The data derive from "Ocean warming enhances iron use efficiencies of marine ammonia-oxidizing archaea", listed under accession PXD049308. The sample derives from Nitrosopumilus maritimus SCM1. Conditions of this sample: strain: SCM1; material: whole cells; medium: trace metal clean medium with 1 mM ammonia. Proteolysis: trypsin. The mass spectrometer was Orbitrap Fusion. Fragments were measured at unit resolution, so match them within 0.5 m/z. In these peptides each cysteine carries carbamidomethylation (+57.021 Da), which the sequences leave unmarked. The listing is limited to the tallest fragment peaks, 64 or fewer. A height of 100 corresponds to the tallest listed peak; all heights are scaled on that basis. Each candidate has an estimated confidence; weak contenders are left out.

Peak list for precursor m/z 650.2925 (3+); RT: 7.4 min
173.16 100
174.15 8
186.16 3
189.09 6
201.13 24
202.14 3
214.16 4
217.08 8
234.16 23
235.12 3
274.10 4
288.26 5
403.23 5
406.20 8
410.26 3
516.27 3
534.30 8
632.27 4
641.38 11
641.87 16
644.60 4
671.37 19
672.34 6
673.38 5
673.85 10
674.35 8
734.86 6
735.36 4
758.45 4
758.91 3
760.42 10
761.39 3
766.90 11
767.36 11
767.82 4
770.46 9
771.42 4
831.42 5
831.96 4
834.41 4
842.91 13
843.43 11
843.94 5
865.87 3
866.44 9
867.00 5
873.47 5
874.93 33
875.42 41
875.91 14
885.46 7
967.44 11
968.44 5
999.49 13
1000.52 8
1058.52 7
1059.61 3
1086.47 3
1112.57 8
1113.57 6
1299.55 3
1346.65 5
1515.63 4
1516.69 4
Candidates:
- TVSEGESM[Oxidation]LNDVHQGDSK 0.99
Mods: oxidation on M8
Formula: C77H125N23O34S
Calculated mass: 1947.8480 Da
Matched intensity: 52%
Bond coverage: 12 of 17
Protein's organism: Nitrosopumilus maritimus
Peak identities: a2 at 173.16 | b2 at 201.13 | y2-17 at 217.08 | y2 at 234.16 | b3 at 288.26 | y4 at 406.20 | y5-18 at 516.27 | y5 at 534.30 | y6 at 671.37 | y12^2 at 673.85 | y14^2 at 766.90 | y7 at 770.46 | y7+i at 771.42 | y15^2 at 831.42 | y16-18^2 at 865.87 | y16^2 at 874.93 | y8 at 885.46 | y9 at 999.49 | y9+i at 1000.52 | y10 at 1112.57 | y10+i at 1113.57 | y12 at 1346.65